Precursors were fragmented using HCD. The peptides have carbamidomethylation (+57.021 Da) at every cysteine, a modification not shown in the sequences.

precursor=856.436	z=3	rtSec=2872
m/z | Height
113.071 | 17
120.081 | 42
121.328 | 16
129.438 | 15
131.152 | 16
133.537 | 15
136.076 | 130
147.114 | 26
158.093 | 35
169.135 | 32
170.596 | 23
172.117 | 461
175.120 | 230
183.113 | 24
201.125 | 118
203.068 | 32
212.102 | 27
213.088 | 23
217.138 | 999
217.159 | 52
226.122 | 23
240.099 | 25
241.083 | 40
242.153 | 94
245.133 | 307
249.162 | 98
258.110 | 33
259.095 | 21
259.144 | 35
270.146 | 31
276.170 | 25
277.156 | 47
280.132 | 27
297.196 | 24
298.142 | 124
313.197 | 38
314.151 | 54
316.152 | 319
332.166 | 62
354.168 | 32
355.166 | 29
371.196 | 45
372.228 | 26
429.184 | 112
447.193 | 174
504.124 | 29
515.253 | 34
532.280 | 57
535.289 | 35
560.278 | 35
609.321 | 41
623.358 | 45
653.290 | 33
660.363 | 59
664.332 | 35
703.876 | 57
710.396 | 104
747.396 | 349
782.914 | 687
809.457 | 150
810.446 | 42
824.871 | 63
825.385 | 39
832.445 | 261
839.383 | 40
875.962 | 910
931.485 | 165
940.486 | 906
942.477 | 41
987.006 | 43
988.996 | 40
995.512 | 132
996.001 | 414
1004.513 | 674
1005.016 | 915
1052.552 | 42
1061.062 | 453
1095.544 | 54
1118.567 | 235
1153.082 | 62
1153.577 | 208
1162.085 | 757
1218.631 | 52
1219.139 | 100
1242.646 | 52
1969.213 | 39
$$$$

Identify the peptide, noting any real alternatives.
MLSDLQESVASSRPQEVSAYLTR
Match confidence: confident
Close rivals: -

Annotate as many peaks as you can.
immonium Y 136.076
y1-NH3 158.093
y1 175.120
LS-H2O internal 183.113
LS internal 201.125
SD internal 203.068
a2 217.138
PQ internal 226.122
QE-H2O internal 240.099
LQ internal 242.153
b2 245.133
YL-CO internal 249.162
QE internal 258.110
y2-NH3 259.144
y2 276.170
YL internal 277.156
LSD-H2O internal 298.142
b3-H2O 314.151
LSD internal 316.152
b3 332.166
PQE internal 355.166
LQE internal 371.196
y3-NH3 372.228
b4-H2O 429.184
b4 447.193
a5 532.280
y4-NH3 535.289
b5 560.278
y5 623.358
y11 2+ 660.363
y12 2+ 703.876
y6 710.396
y13 2+ 747.396
y14 2+ 782.914
y7 809.457
y15 2+ 832.445
y16 2+ 875.962
y17-H2O 2+ 931.485
y17 2+ 940.486
y18-H2O 2+ 995.512
y18-NH3 2+ 996.001
y18 2+ 1004.513
y18 2+ isotope 1005.016
y19-NH3 2+ 1052.552
y19 2+ 1061.062
y20 2+ 1118.567
y21-H2O 2+ 1153.082
y21-NH3 2+ 1153.577
y21 2+ 1162.085
y22 2+ 1218.631
y22 2+ isotope 1219.139

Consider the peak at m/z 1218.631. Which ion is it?
The identity of the m/z 1218.631 peak is y22 2+: the last 22 residues (LSDLQESVASSRPQEVSAYLTR), charge 2+.